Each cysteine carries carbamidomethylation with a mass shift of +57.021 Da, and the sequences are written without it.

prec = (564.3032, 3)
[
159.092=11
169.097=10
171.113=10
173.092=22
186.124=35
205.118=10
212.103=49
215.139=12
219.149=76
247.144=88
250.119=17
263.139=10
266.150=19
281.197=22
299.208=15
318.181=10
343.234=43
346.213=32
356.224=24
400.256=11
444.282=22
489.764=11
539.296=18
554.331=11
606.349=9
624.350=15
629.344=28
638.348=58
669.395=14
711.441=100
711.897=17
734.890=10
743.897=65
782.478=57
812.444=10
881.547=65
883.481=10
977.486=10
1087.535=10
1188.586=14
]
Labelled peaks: y2+ +VS = 205.118; b2+ +GK = 186.124; b3+ +L = 299.208; b4+ +T = 400.256; b9++ = 489.764; b10++ +V = 539.296; b12++ +PT = 638.348; b14++ +PN = 743.897; b2-NH3+ = 169.097; b3-H2O+ = 281.197; b12-H2O++ = 629.344; b14-H2O++ = 734.890; int KLT = 343.234
Ranking:
* GKLTGM[Oxidation]AFRVPTPNVS (probable)
Chemical formula: C74H123N21O22S | Intensity explained: 31% | Bonds covered: 7 of 15 | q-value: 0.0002 | Residues the ladder does not order: G1-K2, G5-R9, P11-T12, P13-N14, V15-S16

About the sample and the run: The study identifies MHC class II peptides from Francisella tularensis presented by mouse bone marrow-derived dendritic cells infected with the LVS strain or its dsbA deletion mutant, with lipopolysaccharide-stimulated uninfected cells as controls. It also compares the proteomes of in vitro cultured LVS and LVS dsbA mutant bacteria by label-free quantitation. Digestion protocol: none (no protease). Mass spectrometer: Q Exactive.